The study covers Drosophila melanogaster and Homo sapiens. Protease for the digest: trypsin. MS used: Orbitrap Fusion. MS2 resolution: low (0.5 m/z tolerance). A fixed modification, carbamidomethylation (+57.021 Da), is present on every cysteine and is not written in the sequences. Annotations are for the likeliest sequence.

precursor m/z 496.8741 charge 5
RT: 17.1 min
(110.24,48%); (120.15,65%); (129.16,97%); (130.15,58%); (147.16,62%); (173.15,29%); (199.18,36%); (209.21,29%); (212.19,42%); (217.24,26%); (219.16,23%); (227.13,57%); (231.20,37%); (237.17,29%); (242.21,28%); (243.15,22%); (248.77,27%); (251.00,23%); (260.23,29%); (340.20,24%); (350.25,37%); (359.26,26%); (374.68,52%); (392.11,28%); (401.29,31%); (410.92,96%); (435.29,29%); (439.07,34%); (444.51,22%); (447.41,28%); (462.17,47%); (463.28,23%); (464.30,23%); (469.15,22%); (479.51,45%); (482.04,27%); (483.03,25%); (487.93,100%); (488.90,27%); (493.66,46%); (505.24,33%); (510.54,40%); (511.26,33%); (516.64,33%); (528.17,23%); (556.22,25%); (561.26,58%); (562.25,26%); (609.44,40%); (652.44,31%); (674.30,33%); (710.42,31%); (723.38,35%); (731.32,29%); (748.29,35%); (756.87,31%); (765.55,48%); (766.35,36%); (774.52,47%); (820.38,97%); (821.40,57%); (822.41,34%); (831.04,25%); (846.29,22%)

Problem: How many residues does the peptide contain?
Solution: 21 amino acid residues.

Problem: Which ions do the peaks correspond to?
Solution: {"y1 +K": 147.16, "y2 +I": 260.23, "y3 +V": 359.26, "y4++ +H": 248.77, "y5 +L": 609.44, "y6 +N": 723.38, "y7 +P": 820.38, "b4": 528.17, "b12++": 731.32, "b13++ +S": 774.52, "b14++ +I": 831.04, "y1-H2O": 129.16, "y2-H2O": 242.21, "imm(H)": 110.24, "imm(F)": 120.15, "y7 isotope": 821.40}

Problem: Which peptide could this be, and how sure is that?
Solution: {"KDFHAQKHPELESIPNLHVIK": "confident"}